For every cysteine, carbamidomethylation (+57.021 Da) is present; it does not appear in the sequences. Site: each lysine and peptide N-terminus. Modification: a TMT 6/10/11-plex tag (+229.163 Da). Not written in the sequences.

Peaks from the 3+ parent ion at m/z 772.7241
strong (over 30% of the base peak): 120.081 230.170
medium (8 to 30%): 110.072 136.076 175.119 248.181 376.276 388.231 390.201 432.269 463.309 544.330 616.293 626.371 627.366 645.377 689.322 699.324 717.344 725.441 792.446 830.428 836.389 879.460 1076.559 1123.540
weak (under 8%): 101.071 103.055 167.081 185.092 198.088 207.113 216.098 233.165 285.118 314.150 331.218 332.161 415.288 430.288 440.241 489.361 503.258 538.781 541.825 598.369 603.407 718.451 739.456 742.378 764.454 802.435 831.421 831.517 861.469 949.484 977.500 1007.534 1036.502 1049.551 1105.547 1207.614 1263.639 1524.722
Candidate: TVNTFSQSVSSLFGEDNVR, probability 99%
Modified residues: only the fixed ones
Precursor error: -4.0 ppm
Share of listed intensity explained: 49%
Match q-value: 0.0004
Source protein: BRI3-binding protein (BRI3BP, Q8WY22)
Location: 49-67
Residues whose order the peaks leave open: S6-Q7, S8-V9, G14-E15, N17-V18
Labelled peaks: immonium Q at 101.071, immonium F at 120.081, y(1) at 175.119, internal NT-H2O at 198.088, internal NT at 216.098, whole tag at 230.170, b(1) at 331.218, y(3) at 388.231, b(2) at 430.288, y(4) at 503.258, b(3) at 544.330, b(4)-H2O at 627.366, b(4) at 645.377, y(6) at 689.322, a(5) at 764.454, b(5) at 792.446, y(7) at 836.389, b(6)-H2O at 861.469, y(8) at 949.484, b(7) at 1007.534, y(9) at 1036.502, b(8)-H2O at 1076.559, y(10) at 1123.540, b(10)-NH3 at 1263.639, y(14) at 1524.722

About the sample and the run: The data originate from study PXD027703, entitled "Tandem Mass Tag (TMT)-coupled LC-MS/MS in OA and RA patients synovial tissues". The sample was prepared from Homo sapiens. Sample conditions: run type: fraction series; material: synovial tissue; mixed groups: rheumatoid arthritis pools and osteoarthritis pools; extract: high pH reversed-phase peptide fraction. Peptides were produced with trypsin as the protease. These are HCD spectra acquired on Q Exactive.